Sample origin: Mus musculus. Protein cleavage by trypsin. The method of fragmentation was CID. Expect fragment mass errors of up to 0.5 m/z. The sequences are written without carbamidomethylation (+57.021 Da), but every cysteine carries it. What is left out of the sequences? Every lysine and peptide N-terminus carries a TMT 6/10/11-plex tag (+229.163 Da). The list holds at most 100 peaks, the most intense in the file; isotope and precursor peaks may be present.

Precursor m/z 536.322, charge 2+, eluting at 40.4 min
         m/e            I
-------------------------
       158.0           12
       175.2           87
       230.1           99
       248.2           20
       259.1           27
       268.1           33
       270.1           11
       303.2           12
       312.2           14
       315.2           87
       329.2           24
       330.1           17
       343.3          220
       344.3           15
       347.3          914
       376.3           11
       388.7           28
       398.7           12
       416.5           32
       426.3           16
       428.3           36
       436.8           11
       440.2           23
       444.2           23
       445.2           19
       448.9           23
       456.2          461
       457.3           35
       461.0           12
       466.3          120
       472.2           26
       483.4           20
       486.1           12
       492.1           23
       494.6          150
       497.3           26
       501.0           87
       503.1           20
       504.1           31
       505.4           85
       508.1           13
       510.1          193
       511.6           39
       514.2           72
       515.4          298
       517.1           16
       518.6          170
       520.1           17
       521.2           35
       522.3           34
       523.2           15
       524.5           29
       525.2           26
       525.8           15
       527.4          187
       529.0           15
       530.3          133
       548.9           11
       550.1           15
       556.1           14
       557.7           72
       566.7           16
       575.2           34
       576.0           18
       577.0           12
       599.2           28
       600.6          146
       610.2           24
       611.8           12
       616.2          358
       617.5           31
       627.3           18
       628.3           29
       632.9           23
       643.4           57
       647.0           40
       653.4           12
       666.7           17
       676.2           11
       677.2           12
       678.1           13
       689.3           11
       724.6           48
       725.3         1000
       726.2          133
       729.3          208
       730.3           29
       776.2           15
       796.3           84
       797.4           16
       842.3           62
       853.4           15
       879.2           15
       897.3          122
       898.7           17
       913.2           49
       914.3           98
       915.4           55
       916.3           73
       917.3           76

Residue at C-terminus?
Arginine, symbol R.

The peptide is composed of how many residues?
Residue count: 8.

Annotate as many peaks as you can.
175.2: y1 +R, 347.3: y3 +AT, 616.2: y6 +PGD, 729.3: y7 +L, 343.3: b1 +L, 456.2: b2 +L, 610.2: b4 +PG, 725.3: b5 +D, 796.3: b6 +A, 897.3: b7 +T, 259.1: y2-NH3, 444.2: y4-H2O, 599.2: y6-NH3, 315.2: a1, 428.3: a2, 525.2: a3, 527.4: precursor-H2O++, 457.3: b2 iso1, 726.2: b5 iso1, 730.3: y7 iso1, 797.4: b6 iso1

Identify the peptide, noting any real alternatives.
LLPGDATR
Confidence: probable

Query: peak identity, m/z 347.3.
m/z 347.3 is labelled y3, which refers to the last 3 residues (ATR), charge 1+.

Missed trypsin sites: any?
No.

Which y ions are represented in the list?
y1, y3, y6 and y7.